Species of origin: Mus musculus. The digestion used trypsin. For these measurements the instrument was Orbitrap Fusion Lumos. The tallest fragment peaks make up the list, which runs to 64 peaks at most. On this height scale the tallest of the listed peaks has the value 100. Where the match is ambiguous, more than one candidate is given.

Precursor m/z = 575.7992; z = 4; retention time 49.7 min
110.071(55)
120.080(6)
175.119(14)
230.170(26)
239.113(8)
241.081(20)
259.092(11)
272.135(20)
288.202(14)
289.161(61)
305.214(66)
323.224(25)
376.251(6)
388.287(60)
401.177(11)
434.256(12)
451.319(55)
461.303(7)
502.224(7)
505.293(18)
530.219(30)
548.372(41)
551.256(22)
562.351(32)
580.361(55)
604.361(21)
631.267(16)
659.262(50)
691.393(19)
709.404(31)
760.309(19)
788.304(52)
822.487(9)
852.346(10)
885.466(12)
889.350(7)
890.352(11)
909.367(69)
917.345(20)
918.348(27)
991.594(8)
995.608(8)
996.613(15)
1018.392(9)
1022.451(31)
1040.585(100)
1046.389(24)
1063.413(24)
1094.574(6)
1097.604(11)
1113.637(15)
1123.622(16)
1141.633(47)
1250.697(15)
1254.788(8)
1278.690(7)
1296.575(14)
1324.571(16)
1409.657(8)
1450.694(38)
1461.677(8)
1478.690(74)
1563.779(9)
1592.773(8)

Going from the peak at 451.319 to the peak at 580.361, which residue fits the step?
Observed 129.042, residue mass 129.043, matched to glutamate (E).

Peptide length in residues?
Residue count: 13.

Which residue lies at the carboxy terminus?
K, that is, lysine.

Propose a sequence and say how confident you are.
RDEEEEEEK[+304.2071]LEEK[+304.2071]
Confidence in the match: 0.99

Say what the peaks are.
mz,ion
272.135,b2
305.214,whole tag
401.177,b3
451.319,y1
502.224,a4
530.219,b4
562.351,y2-H2O
580.361,y2
631.267,a5
659.262,b5
691.393,y3-H2O
709.404,y3
760.309,a6
788.304,b6
822.487,y4
889.350,a7
917.345,b7
1018.392,a8
1046.389,b8
1254.788,y5
1450.694,a9
1478.690,b9

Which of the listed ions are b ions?
b2, b3, b4, b5, b6, b7, b8 and b9.

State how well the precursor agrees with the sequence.
Expected m/z 575.7992; deviation 0.0 ppm.